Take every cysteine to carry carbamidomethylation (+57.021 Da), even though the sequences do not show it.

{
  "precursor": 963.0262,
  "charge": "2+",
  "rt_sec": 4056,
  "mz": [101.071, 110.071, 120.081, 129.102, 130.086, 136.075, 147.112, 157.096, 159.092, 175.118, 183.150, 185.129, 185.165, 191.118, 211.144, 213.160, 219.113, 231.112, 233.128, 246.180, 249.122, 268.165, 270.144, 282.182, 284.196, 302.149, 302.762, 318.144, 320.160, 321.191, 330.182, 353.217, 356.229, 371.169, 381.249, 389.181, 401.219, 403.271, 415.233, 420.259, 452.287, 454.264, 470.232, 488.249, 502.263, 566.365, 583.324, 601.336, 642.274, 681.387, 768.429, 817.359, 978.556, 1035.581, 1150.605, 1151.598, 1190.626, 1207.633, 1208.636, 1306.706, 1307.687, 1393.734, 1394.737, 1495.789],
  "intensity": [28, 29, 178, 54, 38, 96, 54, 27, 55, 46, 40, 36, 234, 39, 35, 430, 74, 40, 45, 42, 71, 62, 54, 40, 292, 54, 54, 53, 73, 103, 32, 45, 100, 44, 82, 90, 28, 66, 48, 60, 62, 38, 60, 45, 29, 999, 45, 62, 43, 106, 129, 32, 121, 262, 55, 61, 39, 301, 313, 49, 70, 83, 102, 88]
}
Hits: none found

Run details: The study covers Mus musculus and Rattus norvegicus. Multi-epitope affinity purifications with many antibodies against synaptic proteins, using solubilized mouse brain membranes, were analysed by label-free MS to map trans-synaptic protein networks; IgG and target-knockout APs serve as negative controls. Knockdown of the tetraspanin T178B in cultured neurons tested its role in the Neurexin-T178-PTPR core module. The protein sample was treated with trypsin for digestion.